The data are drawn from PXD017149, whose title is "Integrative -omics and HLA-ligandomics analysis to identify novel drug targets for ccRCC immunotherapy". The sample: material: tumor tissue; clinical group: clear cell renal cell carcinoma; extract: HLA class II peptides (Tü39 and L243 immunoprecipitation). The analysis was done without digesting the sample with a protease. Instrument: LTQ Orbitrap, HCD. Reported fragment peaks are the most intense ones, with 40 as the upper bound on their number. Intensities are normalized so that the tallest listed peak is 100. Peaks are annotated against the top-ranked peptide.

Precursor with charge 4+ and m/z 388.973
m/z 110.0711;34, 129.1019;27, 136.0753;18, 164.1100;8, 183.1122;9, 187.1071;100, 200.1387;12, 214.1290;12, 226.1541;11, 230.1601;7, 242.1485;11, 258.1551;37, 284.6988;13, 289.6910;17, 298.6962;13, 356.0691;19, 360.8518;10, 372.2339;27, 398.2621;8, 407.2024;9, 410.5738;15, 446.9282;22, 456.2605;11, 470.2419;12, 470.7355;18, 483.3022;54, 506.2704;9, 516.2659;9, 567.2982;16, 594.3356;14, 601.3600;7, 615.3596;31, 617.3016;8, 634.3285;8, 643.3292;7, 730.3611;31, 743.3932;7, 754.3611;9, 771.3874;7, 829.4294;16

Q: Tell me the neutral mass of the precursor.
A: 1551.863 Da, from (m/z − 1.00728) × 4.

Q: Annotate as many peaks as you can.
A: y2 +PA 187.11, y5 +SRH 567.30, y6 +Y 730.36, y7 +V 829.43, b2 +RT 258.16, b4 +PK 483.30, b5²⁺ +I 298.70, b10²⁺ 615.36, b10³⁺ 410.57, b11³⁺ +H 456.26, y8-H2O²⁺ 470.24, y8-NH3²⁺ 470.74, b5-H2O²⁺ 289.69, a2 230.16, internal PK 226.15, internal IQ 242.15, internal YSR 407.20, internal VYSR 506.27, Imm-H 110.07, Imm-Y 136.08

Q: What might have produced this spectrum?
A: RTPKIQVYSRHPA
Estimated probability: 99%
Not ruled out: none

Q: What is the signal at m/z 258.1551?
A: The peak at m/z 258.1551 is the ion b2, which here means the first 2 residues (RT), charge 1+.

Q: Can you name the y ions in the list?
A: y2, y5, y6 and y7.

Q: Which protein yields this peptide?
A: Beta-2-microglobulin (B2M, P61769), residues 23 to 35.